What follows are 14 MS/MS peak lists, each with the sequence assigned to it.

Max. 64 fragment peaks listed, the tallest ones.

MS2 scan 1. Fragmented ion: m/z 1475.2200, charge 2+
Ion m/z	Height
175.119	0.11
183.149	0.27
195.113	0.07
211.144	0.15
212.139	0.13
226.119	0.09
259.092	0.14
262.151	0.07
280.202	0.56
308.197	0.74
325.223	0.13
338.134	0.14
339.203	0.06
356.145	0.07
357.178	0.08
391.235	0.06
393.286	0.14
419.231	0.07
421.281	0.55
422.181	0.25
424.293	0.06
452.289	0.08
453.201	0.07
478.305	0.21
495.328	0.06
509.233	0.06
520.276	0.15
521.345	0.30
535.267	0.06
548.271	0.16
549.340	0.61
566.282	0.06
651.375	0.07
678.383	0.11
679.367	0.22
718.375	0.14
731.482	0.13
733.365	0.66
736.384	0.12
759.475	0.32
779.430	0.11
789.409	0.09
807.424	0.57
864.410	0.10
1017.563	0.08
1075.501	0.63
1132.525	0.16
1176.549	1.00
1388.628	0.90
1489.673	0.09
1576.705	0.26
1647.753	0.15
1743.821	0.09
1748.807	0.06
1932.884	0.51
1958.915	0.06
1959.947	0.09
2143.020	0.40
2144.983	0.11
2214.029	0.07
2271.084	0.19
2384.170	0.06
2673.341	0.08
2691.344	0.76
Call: EEPPILGAPLPSTASTPDTPNMPTIC[Carbamidomethyl]SR
How sure: 99%
Fragment annotation:
* 175.119 = y1
* 183.149 = internal PI-CO
* 195.113 = internal PP
* 211.144 = internal PI
* 226.119 = internal GAP
* 259.092 = b2
* 262.151 = y2
* 308.197 = internal PPI
* 338.134 = b3-H2O
* 339.203 = internal LGAP
* 356.145 = b3
* 357.178 = internal PSTA
* 421.281 = internal PPIL
* 422.181 = y3
* 452.289 = internal PILGA
* 453.201 = b4
* 478.305 = internal PPILG
* 535.267 = y4
* 548.271 = b5-H2O
* 549.340 = internal PPILGA
* 566.282 = b5
* 651.375 = a6
* 679.367 = b6
* 718.375 = b7-H2O
* 733.365 = y6
* 736.384 = b7
* 779.430 = a8
* 789.409 = b8-H2O
* 807.424 = b8
* 864.410 = y7
* 1017.563 = b10
* 1075.501 = y9
* 1176.549 = y10
* 1388.628 = y12
* 1489.673 = y13
* 1576.705 = y14
* 1647.753 = y15
* 1748.807 = y16
* 1932.884 = y18
* 2143.020 = y20
* 2214.029 = y21
* 2271.084 = y22
* 2384.170 = y23
* 2673.341 = y26-H2O
* 2691.344 = y26

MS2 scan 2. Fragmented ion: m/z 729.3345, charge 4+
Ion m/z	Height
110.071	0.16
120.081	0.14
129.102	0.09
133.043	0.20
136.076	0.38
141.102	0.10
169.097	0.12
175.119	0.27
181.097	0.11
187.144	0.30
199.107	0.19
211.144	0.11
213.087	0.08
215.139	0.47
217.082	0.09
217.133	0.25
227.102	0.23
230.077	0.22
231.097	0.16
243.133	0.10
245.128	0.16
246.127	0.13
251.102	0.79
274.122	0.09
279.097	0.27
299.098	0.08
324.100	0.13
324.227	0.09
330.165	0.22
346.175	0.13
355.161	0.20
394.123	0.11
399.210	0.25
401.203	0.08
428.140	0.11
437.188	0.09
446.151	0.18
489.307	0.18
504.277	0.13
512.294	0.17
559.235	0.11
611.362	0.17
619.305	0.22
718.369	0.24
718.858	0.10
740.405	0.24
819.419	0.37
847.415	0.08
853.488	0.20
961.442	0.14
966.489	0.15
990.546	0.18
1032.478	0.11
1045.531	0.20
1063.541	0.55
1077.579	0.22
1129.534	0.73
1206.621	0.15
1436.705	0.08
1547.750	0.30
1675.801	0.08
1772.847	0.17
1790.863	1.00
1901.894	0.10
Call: NDSEIYC[Carbamidomethyl]LEPEQTEESHLEVISHR
How sure: 99%
Fragment annotation:
* 110.071 = Imm-H
* 133.043 = Imm-C(cam)
* 136.076 = Imm-Y
* 175.119 = y1
* 230.077 = b2
* 299.098 = b3-H2O
* 330.165 = internal SEI
* 355.161 = internal PEQ
* 399.210 = y3
* 428.140 = b4-H2O
* 437.188 = internal IYC[Carbamidomethyl]
* 446.151 = b4
* 512.294 = y4
* 559.235 = b5
* 611.362 = y5
* 718.858 = y12^2+
* 740.405 = y6
* 847.415 = y14^2+
* 853.488 = y7
* 990.546 = y8
* 1077.579 = y9
* 1206.621 = y10
* 1436.705 = y12
* 1547.750 = y13-NH3
* 1675.801 = y14-H2O
* 1772.847 = y15-H2O
* 1790.863 = y15
* 1901.894 = y16-H2O

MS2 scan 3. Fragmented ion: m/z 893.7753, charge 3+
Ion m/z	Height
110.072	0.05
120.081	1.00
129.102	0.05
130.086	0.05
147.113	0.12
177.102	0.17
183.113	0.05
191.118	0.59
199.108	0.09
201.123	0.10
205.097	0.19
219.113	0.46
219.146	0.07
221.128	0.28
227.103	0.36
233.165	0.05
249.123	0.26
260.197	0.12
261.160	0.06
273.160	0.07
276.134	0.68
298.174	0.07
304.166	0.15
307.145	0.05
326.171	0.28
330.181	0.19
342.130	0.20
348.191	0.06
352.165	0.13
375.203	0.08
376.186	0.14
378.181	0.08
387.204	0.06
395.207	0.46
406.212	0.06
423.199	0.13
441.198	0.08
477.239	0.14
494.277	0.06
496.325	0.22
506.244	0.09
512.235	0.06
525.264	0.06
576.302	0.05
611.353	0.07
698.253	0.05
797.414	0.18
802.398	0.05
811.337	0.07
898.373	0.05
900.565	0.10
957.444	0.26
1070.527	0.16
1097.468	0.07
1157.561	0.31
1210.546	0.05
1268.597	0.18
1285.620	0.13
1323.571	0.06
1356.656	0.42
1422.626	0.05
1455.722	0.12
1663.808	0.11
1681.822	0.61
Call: AFGFVTFLDPEVAQSLC[Carbamidomethyl]GEDHVIK
How sure: 99%
Fragment annotation:
* 110.072 = Imm-H
* 120.081 = Imm-F
* 129.102 = y1-H2O
* 130.086 = y1-NH3
* 147.113 = y1
* 177.102 = internal FG-CO
* 183.113 = internal VT-H2O
* 191.118 = a2
* 199.108 = internal PE-CO
* 201.123 = internal VT
* 205.097 = internal FG
* 219.113 = b2
* 221.128 = internal TF-CO
* 227.103 = internal PE
* 233.165 = internal FL-CO
* 249.123 = internal TF
* 260.197 = y2
* 261.160 = internal FL
* 276.134 = b3
* 304.166 = internal GFV
* 326.171 = internal LDP
* 330.181 = internal FVT-H2O
* 342.130 = internal DPE
* 348.191 = internal FVT
* 352.165 = internal FGF
* 376.186 = internal FLD
* 395.207 = a4
* 423.199 = b4
* 441.198 = internal DPEV
* 496.325 = y4
* 525.264 = internal PEVAQ
* 611.353 = y5
* 797.414 = y7
* 957.444 = y8
* 1070.527 = y9
* 1157.561 = y10
* 1268.597 = y11-NH3
* 1285.620 = y11
* 1356.656 = y12
* 1455.722 = y13
* 1663.808 = y15-H2O
* 1681.822 = y15

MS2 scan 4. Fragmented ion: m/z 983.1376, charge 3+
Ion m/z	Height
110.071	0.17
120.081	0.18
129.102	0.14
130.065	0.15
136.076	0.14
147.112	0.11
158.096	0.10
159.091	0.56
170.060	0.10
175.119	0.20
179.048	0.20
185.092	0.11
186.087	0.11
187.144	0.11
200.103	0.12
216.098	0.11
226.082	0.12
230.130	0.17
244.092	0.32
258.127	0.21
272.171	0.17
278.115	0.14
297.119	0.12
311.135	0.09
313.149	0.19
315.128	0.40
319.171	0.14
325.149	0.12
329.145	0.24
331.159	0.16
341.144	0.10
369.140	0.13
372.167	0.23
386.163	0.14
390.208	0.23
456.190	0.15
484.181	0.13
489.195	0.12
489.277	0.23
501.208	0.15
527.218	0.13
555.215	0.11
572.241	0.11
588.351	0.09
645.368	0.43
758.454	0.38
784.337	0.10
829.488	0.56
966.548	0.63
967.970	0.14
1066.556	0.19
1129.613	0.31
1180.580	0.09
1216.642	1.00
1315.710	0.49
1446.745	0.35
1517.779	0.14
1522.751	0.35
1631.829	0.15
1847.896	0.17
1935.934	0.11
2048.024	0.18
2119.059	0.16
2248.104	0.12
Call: WANEAQEAISSENAMVSYHALGVVAGSR
How sure: 95%
Fragment annotation:
* 110.071 = Imm-H
* 136.076 = Imm-Y
* 159.091 = Imm-W
* 175.119 = y1
* 186.087 = internal AN
* 200.103 = internal AQ
* 216.098 = internal AGS
* 226.082 = internal NE-H2O
* 230.130 = a2
* 244.092 = internal NE
* 258.127 = b2
* 297.119 = internal ANE-H2O
* 311.135 = internal EAQ-H2O
* 315.128 = internal ANE
* 319.171 = y3
* 329.145 = internal EAQ
* 372.167 = b3
* 390.208 = y4
* 484.181 = b4-NH3
* 489.277 = y5
* 501.208 = b4
* 555.215 = b5-NH3
* 572.241 = b5
* 588.351 = y6
* 645.368 = y7
* 758.454 = y8
* 829.488 = y9
* 966.548 = y10
* 967.970 = y19^2+
* 1129.613 = y11
* 1216.642 = y12
* 1315.710 = y13
* 1446.745 = y14
* 1517.779 = y15
* 1631.829 = y16
* 1847.896 = y18
* 2048.024 = y20
* 2119.059 = y21
* 2248.104 = y22

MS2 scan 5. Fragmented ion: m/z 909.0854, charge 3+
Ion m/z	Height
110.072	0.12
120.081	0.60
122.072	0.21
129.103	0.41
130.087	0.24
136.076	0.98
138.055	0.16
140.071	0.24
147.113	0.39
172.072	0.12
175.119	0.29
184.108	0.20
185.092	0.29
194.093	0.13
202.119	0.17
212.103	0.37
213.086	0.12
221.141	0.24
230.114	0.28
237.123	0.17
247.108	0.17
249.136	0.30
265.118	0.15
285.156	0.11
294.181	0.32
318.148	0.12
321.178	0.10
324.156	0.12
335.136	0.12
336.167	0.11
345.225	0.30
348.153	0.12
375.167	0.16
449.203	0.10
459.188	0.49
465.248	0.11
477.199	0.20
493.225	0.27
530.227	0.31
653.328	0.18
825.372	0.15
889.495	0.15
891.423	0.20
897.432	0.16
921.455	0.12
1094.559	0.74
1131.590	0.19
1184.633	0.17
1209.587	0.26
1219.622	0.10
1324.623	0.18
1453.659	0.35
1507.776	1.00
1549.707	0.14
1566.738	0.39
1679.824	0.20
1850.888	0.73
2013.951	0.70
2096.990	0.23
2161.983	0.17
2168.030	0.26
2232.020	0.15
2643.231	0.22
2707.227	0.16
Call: QTYTAM[Oxidation]YGNLLEDDLRGDTSGNFK
How sure: 99%
Fragment annotation:
* 120.081 = Imm-F
* 129.103 = y1-H2O
* 130.087 = y1-NH3
* 136.076 = Imm-Y
* 147.113 = y1
* 172.072 = internal GN
* 202.119 = a2
* 212.103 = b2-H2O
* 213.086 = b2-NH3
* 230.114 = b2
* 237.123 = internal TY-CO
* 247.108 = internal TY-H2O
* 265.118 = internal TY
* 285.156 = internal GNL
* 294.181 = y2
* 335.136 = internal YGN
* 375.167 = b3-H2O
* 465.248 = y4
* 477.199 = b4-NH3
* 653.328 = y6
* 825.372 = y8
* 897.432 = y16^2+
* 1094.559 = y10
* 1209.587 = y11
* 1324.623 = y12
* 1453.659 = y13
* 1549.707 = y14-NH3
* 1566.738 = y14
* 1679.824 = y15
* 1850.888 = y17
* 2013.951 = y18
* 2096.990 = y19-CH4SO
* 2168.030 = y20-CH4SO
* 2232.020 = y20

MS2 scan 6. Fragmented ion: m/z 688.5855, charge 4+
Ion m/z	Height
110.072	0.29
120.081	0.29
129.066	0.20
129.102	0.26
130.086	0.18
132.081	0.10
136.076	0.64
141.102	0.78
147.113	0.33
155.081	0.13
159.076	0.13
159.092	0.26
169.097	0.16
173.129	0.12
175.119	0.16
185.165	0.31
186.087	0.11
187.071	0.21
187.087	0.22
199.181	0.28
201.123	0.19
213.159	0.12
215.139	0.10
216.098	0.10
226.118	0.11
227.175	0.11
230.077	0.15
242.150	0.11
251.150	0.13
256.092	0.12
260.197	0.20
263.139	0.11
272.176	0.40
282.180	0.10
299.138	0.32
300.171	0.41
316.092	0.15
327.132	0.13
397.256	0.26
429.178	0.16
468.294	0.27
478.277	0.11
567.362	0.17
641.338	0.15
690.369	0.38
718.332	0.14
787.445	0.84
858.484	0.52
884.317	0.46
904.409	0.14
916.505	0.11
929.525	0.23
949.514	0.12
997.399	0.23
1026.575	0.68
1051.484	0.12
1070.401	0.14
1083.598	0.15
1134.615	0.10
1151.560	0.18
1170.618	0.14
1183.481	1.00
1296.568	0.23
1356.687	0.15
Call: LWVDNHGDMDIVGESGPAAGYVAHLK
How sure: 99%
Fragment annotation:
* 110.072 = Imm-H
* 129.066 = internal AG
* 129.102 = y1-H2O
* 130.086 = y1-NH3
* 136.076 = Imm-Y
* 141.102 = internal PA-CO
* 147.113 = y1
* 155.081 = internal GP
* 159.076 = internal GE-CO
* 159.092 = Imm-W
* 169.097 = internal PA
* 185.165 = internal IV-CO
* 187.071 = internal GE
* 213.159 = internal IV
* 226.118 = internal GPA
* 230.077 = internal DN
* 251.150 = internal HL
* 260.197 = y2
* 263.139 = internal YV
* 272.176 = a2
* 300.171 = b2
* 397.256 = y3
* 468.294 = y4
* 567.362 = y5
* 641.338 = y13-H2O^2+
* 787.445 = y7
* 858.484 = y8
* 929.525 = y9
* 1026.575 = y10
* 1083.598 = y11
* 1170.618 = y12
* 1183.481 = b10
* 1296.568 = b11
* 1356.687 = y14

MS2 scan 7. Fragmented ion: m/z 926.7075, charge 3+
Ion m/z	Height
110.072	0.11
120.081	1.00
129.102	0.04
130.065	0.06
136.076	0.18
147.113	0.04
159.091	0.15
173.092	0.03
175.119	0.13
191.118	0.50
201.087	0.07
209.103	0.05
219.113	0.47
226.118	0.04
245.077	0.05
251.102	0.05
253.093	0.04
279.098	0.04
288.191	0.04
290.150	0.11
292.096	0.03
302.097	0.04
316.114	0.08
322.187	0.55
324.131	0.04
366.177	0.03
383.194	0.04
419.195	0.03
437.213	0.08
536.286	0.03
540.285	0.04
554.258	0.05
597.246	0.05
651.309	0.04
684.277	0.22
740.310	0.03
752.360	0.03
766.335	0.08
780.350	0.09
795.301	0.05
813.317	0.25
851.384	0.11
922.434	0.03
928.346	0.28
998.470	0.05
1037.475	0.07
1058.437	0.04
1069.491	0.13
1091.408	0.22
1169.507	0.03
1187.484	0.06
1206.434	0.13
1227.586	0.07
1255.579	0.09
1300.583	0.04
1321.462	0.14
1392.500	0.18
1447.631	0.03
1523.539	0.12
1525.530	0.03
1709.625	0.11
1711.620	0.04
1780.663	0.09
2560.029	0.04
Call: FAAEDVLDHAWMADDYDESC[Carbamidomethyl]DFR
How sure: 99%
Fragment annotation:
* 110.072 = Imm-H
* 120.081 = Imm-F
* 136.076 = Imm-Y
* 159.091 = Imm-W
* 173.092 = internal AE-CO
* 175.119 = y1
* 191.118 = a2
* 201.087 = internal AE
* 209.103 = internal HA
* 219.113 = b2
* 245.077 = internal ED
* 251.102 = internal DY-CO
* 253.093 = internal DH
* 279.098 = internal DY
* 290.150 = b3
* 302.097 = internal ADD
* 316.114 = internal AED
* 322.187 = y2
* 324.131 = internal DHA
* 366.177 = internal LDH
* 419.195 = b4
* 437.213 = y3
* 597.246 = y4
* 684.277 = y5
* 795.301 = y6-H2O
* 813.317 = y6
* 928.346 = y7
* 998.470 = b9
* 1069.491 = b10
* 1091.408 = y8
* 1206.434 = y9
* 1227.586 = a11
* 1255.579 = b11
* 1321.462 = y10
* 1392.500 = y11
* 1523.539 = y12
* 1709.625 = y13
* 1780.663 = y14
* 2560.029 = y21

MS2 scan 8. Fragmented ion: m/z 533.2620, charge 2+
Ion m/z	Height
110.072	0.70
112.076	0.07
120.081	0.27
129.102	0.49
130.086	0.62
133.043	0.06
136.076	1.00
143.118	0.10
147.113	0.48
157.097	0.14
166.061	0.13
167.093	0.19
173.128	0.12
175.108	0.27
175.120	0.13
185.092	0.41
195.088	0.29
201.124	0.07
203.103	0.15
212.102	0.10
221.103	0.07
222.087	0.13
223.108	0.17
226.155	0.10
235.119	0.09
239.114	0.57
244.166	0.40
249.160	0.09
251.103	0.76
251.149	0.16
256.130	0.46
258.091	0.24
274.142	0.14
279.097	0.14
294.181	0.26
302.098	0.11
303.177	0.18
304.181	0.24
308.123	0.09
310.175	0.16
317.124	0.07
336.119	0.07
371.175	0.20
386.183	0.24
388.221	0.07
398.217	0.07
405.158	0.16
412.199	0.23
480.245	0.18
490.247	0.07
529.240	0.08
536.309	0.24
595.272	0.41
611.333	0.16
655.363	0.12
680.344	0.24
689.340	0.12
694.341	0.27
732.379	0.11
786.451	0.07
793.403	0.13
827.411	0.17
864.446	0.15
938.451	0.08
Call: THFPC[Carbamidomethyl]IYK
How sure: 95%
Fragment annotation:
* 110.072 = Imm-H
* 120.081 = Imm-F
* 129.102 = y1-H2O
* 130.086 = y1-NH3
* 133.043 = Imm-C(cam)
* 136.076 = Imm-Y
* 147.113 = y1
* 221.103 = b2-H2O
* 239.114 = b2
* 310.175 = y2
* 371.175 = internal PC[Carbamidomethyl]I
* 386.183 = b3
* 405.158 = internal FPC[Carbamidomethyl]
* 680.344 = y5
* 827.411 = y6

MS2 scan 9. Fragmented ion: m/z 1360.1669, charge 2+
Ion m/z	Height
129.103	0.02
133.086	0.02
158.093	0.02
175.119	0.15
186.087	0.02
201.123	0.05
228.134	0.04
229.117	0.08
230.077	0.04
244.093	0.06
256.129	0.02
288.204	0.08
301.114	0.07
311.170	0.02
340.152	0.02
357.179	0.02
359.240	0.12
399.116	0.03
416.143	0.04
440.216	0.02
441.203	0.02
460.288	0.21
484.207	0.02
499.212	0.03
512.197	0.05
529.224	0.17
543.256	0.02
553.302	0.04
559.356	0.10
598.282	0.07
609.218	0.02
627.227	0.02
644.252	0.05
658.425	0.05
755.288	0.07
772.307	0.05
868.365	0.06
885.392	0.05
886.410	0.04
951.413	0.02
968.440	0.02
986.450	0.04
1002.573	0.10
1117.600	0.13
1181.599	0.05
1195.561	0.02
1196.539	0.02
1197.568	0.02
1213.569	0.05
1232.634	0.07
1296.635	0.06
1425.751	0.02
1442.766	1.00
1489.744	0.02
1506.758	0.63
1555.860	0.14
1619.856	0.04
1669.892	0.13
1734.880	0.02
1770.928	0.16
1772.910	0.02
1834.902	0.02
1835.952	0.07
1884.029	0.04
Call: DLDNADQLTNLPIDDFNM[Oxidation]VVTALR
How sure: 99%
Fragment annotation:
* 158.093 = y1-NH3
* 175.119 = y1
* 186.087 = internal NA
* 201.123 = a2
* 228.134 = internal NL
* 229.117 = b2
* 230.077 = internal DN
* 244.093 = internal DQ
* 288.204 = y2
* 301.114 = internal DNA
* 357.179 = internal DQL
* 359.240 = y3
* 416.143 = internal DNAD
* 460.288 = y4
* 512.197 = b5-NH3
* 529.224 = b5
* 559.356 = y5
* 627.227 = b6-NH3
* 644.252 = b6
* 658.425 = y6
* 755.288 = b7-NH3
* 772.307 = b7
* 868.365 = b8-NH3
* 885.392 = b8
* 968.440 = b9-H2O
* 986.450 = b9
* 1002.573 = y9-CH4SO
* 1117.600 = y10-CH4SO
* 1181.599 = y10
* 1195.561 = b11-H2O
* 1196.539 = b11-NH3
* 1213.569 = b11
* 1232.634 = y11-CH4SO
* 1296.635 = y11
* 1442.766 = y13-CH4SO
* 1489.744 = y13-NH3
* 1506.758 = y13
* 1619.856 = y14
* 1669.892 = y15-CH4SO
* 1770.928 = y16-CH4SO
* 1884.029 = y17-CH4SO

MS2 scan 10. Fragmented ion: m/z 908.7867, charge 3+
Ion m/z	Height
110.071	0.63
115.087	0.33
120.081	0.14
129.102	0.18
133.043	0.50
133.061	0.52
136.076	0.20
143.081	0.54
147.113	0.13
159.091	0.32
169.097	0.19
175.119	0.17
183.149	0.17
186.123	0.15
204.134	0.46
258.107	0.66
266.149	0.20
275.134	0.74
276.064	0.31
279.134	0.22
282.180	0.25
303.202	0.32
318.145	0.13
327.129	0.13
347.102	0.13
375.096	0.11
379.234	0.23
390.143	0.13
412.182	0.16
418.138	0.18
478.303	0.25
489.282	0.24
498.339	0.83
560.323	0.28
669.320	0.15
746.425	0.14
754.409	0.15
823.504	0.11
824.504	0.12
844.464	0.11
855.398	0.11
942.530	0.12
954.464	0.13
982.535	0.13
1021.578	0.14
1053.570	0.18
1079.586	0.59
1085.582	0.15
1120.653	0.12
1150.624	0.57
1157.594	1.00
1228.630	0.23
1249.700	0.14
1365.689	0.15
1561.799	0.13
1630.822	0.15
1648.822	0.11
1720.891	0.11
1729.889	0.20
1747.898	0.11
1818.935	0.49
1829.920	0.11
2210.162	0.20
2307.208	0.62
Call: AADC[Carbamidomethyl]PPALVTLSYHAPGAADSVAWVGK
How sure: 99%
Fragment annotation:
* 110.071 = Imm-H
* 115.087 = a2
* 129.102 = y1-H2O
* 133.043 = Imm-C(cam)
* 136.076 = Imm-Y
* 143.081 = b2
* 147.113 = y1
* 159.091 = Imm-W
* 186.123 = y2-H2O
* 204.134 = y2
* 258.107 = b3
* 266.149 = internal PPA
* 282.180 = internal PAL
* 303.202 = y3
* 347.102 = internal ADC[Carbamidomethyl]
* 379.234 = internal PPAL
* 390.143 = a4
* 412.182 = internal PGAAD
* 418.138 = b4
* 478.303 = internal PPALV
* 489.282 = y4
* 560.323 = y5
* 746.425 = y7
* 1157.594 = y12
* 1228.630 = y13
* 1365.689 = y14
* 1829.920 = y18
* 2210.162 = y22
* 2307.208 = y23

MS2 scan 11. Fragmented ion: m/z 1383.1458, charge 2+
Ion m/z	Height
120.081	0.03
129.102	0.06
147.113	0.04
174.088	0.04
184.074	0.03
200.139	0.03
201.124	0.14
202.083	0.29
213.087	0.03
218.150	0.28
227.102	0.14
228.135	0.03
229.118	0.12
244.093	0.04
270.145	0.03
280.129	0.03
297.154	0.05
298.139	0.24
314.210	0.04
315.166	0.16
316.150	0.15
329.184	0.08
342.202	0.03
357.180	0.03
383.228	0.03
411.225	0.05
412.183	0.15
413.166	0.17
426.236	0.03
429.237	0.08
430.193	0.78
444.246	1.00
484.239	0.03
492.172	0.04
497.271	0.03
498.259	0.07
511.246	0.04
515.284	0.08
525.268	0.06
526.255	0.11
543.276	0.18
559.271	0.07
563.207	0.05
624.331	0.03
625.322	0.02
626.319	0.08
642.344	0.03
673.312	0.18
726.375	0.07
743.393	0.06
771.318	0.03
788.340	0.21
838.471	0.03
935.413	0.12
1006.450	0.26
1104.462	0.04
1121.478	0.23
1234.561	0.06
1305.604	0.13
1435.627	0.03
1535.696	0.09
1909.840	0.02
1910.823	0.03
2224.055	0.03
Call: NSLDIVTLNEMTEAIDAFDNDPEAK
How sure: 99%
Fragment annotation:
* 120.081 = Imm-F
* 129.102 = y1-H2O
* 147.113 = y1
* 174.088 = a2
* 184.074 = b2-H2O
* 200.139 = y2-H2O
* 201.124 = y2-NH3
* 202.083 = b2
* 213.087 = internal DP
* 218.150 = y2
* 227.102 = internal PE
* 228.135 = internal LN
* 229.118 = internal LD
* 244.093 = internal NE
* 297.154 = b3-H2O
* 298.139 = b3-NH3
* 314.210 = internal IVT
* 315.166 = b3
* 316.150 = internal SLD
* 329.184 = y3-H2O
* 342.202 = internal LDI
* 412.183 = b4-H2O
* 413.166 = b4-NH3
* 426.236 = y4-H2O
* 429.237 = internal SLDI
* 430.193 = b4
* 444.246 = y4
* 492.172 = internal FDND
* 515.284 = a5
* 525.268 = b5-H2O
* 526.255 = b5-NH3
* 543.276 = b5
* 559.271 = y5
* 624.331 = b6-H2O
* 625.322 = b6-NH3
* 642.344 = b6
* 673.312 = y6
* 726.375 = b7-NH3
* 743.393 = b7
* 771.318 = y7-NH3
* 788.340 = y7
* 838.471 = b8-H2O
* 935.413 = y8
* 1006.450 = y9
* 1104.462 = y10-NH3
* 1121.478 = y10
* 1234.561 = y11
* 1305.604 = y12
* 1535.696 = y14

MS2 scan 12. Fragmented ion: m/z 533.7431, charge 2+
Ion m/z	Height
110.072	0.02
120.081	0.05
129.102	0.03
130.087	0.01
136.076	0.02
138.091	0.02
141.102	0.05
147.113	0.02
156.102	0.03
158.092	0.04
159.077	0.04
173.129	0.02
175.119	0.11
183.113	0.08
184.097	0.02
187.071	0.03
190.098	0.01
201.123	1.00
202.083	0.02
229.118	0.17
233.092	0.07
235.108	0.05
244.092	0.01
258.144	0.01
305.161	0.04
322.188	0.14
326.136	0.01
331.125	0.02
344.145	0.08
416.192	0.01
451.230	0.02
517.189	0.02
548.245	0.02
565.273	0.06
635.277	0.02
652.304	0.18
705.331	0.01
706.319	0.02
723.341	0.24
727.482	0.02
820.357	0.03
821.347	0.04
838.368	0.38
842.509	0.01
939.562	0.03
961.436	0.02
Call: DLDASNEFR
How sure: 99%
Fragment annotation:
* 120.081 = Imm-F
* 158.092 = y1-NH3
* 159.077 = internal AS
* 175.119 = y1
* 187.071 = internal DA
* 201.123 = a2
* 202.083 = internal SN
* 229.118 = b2
* 244.092 = internal NE
* 305.161 = y2-NH3
* 322.188 = y2
* 326.136 = b3-H2O
* 331.125 = internal SNE
* 344.145 = b3
* 451.230 = y3
* 548.245 = y4-NH3
* 565.273 = y4
* 635.277 = y5-NH3
* 652.304 = y5
* 705.331 = y6-H2O
* 706.319 = y6-NH3
* 723.341 = y6
* 820.357 = y7-H2O
* 821.347 = y7-NH3
* 838.368 = y7

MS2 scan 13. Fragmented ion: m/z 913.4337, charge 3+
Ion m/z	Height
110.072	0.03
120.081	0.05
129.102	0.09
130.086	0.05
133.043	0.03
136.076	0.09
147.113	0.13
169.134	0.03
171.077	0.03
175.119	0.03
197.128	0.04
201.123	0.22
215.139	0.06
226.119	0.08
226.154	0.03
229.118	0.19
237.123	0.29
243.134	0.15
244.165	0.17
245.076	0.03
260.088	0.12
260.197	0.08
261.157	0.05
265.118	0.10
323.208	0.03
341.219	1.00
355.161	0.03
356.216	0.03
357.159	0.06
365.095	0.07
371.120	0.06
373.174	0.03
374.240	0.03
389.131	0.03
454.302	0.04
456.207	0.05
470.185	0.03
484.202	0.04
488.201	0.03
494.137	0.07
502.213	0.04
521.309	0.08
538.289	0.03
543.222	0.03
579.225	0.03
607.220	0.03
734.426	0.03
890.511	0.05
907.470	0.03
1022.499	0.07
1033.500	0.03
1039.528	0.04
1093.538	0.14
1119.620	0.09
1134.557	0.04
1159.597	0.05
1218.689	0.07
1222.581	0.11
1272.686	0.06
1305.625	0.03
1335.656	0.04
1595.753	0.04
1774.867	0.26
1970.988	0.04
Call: TYTSADEPVPQMLHESEVSVYDLK
How sure: 90%
Fragment annotation:
* 110.072 = Imm-H
* 129.102 = y1-H2O
* 130.086 = y1-NH3
* 136.076 = Imm-Y
* 147.113 = y1
* 237.123 = a2
* 260.197 = y2
* 265.118 = b2
* 357.159 = internal PQM
* 538.289 = y4
* 1022.499 = y9-NH3
* 1039.528 = y9
* 1305.625 = y11
* 1774.867 = y15
* 1970.988 = y17

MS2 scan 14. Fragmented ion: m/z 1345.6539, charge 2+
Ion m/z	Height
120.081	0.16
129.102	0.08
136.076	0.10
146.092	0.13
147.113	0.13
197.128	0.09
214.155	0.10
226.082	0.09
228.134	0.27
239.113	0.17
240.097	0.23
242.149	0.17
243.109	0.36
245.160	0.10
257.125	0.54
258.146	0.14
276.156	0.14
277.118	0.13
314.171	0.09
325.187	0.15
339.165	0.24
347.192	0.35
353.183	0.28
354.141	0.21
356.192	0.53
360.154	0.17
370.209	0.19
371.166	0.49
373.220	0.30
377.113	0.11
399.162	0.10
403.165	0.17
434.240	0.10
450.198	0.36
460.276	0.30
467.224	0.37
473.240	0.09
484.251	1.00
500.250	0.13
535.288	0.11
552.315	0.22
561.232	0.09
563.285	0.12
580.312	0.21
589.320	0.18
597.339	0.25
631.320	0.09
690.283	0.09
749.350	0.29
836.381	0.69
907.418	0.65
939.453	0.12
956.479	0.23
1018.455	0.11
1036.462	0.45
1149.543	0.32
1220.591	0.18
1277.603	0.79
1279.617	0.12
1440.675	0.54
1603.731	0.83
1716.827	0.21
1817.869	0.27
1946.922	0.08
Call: LNQQIFETIYYGALEASC[Carbamidomethyl]ELAEK
How sure: 99%
Fragment annotation:
* 120.081 = Imm-F
* 129.102 = y1-H2O
* 136.076 = Imm-Y
* 147.113 = y1
* 214.155 = internal QI-CO
* 228.134 = b2
* 242.149 = internal QI
* 243.109 = internal NQ
* 257.125 = internal QQ
* 258.146 = y2-H2O
* 276.156 = y2
* 277.118 = internal FE
* 314.171 = internal ALE
* 339.165 = b3-NH3
* 347.192 = y3
* 356.192 = b3
* 370.209 = internal QQI
* 371.166 = internal NQQ
* 377.113 = internal SC[Carbamidomethyl]E
* 403.165 = internal C[Carbamidomethyl]EL
* 460.276 = y4
* 467.224 = b4-NH3
* 484.251 = b4
* 580.312 = b5-NH3
* 589.320 = y5
* 597.339 = b5
* 749.350 = y6
* 836.381 = y7
* 907.418 = y8
* 956.479 = b8-H2O
* 1018.455 = y9-H2O
* 1036.462 = y9
* 1149.543 = y10
* 1220.591 = y11
* 1277.603 = y12
* 1440.675 = y13
* 1603.731 = y14
* 1716.827 = y15
* 1817.869 = y16
* 1946.922 = y17

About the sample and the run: Species listed for the study: Spodoptera frugiperda and Trichoplusia ni. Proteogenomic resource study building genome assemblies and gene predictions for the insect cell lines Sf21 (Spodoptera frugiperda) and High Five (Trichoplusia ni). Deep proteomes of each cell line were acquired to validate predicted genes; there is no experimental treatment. Peptides were generated by digestion with trypsin. Peaks come from MaxQuant's processed lists, in which most multiply charged fragments are given as 1+.